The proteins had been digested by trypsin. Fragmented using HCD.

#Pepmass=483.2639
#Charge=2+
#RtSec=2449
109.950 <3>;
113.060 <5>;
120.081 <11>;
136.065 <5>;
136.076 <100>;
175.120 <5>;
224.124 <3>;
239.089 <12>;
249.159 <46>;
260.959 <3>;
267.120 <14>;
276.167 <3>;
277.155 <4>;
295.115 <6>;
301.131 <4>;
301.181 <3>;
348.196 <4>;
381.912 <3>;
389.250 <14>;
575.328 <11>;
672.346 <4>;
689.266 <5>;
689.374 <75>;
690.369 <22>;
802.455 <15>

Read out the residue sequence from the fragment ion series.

Precursor: m/z 483.2639; charge: 2+; neutral mass: 964.513 Da.

y series, read from the C-terminus, starting from water plus a proton (19.018):
y1 175.120: +156.102 = R
y2 276.167: +101.047 = T
y3 389.250: +113.083 = L/I
y4 575.328: +186.078 = W
y5 689.374: +114.046 = N
y6 802.455: +113.081 = L/I
Between the last y ion and the whole peptide (MH+): 163.07 = Y

b series | from N-terminus | start H+ (1.007):
b2 277.155: +276.148 = possibly L/I + Y (order not shown)
b ion 690.369: +413.214 = residues left unassigned
The gap from the last b ion to the whole peptide (MH+, less water) is 257.14, which corresponds to possibly E + K, or R + T (order not shown)

Sequence matched: YLNWITR (theoretical mass 964.513 Da). The mass differences alone cannot distinguish L from I.

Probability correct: 0.99
Assignments: 136.076 = imm(Y) | 689.374 = y(5) | 249.159 = a(2) | 690.369 = b(5) | 802.455 = y(6) | 389.250 = y(3) | 575.328 = y(4) | 175.120 = y(1) | 672.346 = b(5)-H2O | 277.155 = b(2) | 301.131 = int(NW) | 276.167 = y(2)